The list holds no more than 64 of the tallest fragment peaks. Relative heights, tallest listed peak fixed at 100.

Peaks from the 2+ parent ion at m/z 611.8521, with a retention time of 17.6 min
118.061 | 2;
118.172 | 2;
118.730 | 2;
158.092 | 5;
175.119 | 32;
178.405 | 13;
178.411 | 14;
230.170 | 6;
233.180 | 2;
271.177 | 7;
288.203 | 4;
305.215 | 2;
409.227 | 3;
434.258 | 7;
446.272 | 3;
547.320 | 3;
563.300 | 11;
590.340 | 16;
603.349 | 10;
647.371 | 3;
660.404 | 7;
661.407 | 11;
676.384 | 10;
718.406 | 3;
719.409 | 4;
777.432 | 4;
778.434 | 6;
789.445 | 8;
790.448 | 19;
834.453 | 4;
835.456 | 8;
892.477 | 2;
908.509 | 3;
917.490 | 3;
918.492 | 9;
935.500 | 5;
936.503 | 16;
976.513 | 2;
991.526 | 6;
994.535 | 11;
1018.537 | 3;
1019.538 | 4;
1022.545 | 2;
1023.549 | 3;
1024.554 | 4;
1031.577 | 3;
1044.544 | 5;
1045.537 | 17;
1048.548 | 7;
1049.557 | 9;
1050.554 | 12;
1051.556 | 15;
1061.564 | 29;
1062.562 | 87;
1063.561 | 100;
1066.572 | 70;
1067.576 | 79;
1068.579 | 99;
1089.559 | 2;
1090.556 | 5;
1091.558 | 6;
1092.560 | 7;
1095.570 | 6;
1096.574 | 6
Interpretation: (+304.21)-EEITGTLR (90%)
Mods: a TMTpro tag on the N-terminus
Molecular formula: C46[13C]7H92N12[15N]2O18
Calculated monoisotopic mass: 1221.6890 Da
Cleavages seen: 7 of 7
Species: Homo sapiens
Observed mass: 1221.690 Da
Order not fixed by the main ion series: none
Peak assignments: {"158.092": "y1-NH3", "175.119": "y1", "271.177": "y2-NH3", "288.203": "y2", "305.215": "tag ion", "434.258": "b1", "446.272": "y4", "547.320": "y5", "563.300": "b2", "660.404": "y6", "676.384": "b3", "777.432": "b4", "789.445": "y7", "834.453": "b5", "917.490": "b6-H2O", "935.500": "b6"}

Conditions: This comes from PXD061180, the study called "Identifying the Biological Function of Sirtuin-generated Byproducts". The sample analysed here came from Homo sapiens. Conditions of this sample: strain: HCT116; material: cell lysate; extract: soluble fraction after 48-58 °C heat gradient; multiplexed treatments: water control, O-acetyl-ADP-ribose, ADP-ribose, nicotinamide, NAD, AMP (1 mM each). The digestion used trypsin. Peptides were fragmented with HCD and the spectra were recorded on Orbitrap Fusion Lumos.